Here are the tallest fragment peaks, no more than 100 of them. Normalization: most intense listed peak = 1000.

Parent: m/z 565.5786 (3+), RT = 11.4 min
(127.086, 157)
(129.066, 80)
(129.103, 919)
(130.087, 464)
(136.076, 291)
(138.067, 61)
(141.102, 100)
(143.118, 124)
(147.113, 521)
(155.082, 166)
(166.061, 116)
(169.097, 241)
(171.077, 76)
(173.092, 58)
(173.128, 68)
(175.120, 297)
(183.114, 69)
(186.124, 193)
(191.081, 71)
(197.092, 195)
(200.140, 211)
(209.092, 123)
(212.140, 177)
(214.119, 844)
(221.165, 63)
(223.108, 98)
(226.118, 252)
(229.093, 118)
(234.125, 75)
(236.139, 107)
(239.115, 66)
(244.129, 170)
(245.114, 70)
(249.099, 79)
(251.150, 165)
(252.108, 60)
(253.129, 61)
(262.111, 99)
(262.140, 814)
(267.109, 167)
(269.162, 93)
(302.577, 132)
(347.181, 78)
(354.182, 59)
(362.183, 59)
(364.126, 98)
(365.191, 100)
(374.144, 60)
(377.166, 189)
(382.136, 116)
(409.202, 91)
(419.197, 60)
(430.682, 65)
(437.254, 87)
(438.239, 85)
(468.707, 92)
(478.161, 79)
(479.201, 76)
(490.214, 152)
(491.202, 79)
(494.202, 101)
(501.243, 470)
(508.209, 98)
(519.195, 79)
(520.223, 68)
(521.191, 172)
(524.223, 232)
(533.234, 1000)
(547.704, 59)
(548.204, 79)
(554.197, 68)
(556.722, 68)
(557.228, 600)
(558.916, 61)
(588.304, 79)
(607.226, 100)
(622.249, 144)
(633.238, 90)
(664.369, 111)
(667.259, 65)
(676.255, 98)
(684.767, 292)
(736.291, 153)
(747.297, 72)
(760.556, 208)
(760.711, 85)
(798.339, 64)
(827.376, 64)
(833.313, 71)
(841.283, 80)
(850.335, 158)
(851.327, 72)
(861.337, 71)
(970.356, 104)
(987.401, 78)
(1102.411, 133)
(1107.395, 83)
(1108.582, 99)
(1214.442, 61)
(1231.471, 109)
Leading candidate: VNIHEDHNNNMDDK
Assignment confidence: high, 99%
Alternative assignments: nothing close
PTMs: none | Precursor error: +1.5 ppm | Intensity explained: 42% | Bond coverage: 13 of 13 | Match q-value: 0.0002 | Organism: Plasmodium falciparum | Measured neutral mass: 1693.714 Da | Residues the ladder does not order: none
Annotation:
- 129.103: y1-H2O
- 130.087: y1-NH3
- 147.113: y1
- 186.124: a2
- 197.092: b2-NH3
- 214.119: b2
- 244.129: y2-H2O
- 245.114: y2-NH3
- 262.140: y2
- 364.126: int. HED-H2O
- 365.191: int. NIH
- 377.166: y3
- 382.136: int. HED
- 494.202: y8²⁺
- 508.209: y4
- 519.195: int. HEDH
- 607.226: y10-H2O²⁺
- 622.249: y5
- 676.255: y11-NH3²⁺
- 684.767: y11²⁺
- 736.291: y6
- 798.339: y13²⁺
- 827.376: b7-H2O
- 833.313: y7-NH3
- 850.335: y7
- 970.356: y8-NH3
- 987.401: y8
- 1102.411: y9
- 1214.442: y10-NH3
- 1231.471: y10

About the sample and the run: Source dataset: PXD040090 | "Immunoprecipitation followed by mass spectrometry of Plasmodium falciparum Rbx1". The biological material was derived from Plasmodium falciparum 3D7. Sample details: genotype: episomal PfRbx1-myc expression; treatment: Myc-Trap immunoprecipitation; extract: anti-Myc immunoprecipitate eluate. Peptides were produced with trypsin as the protease. Note that the data were acquired on Q Exactive HF with HCD fragmentation.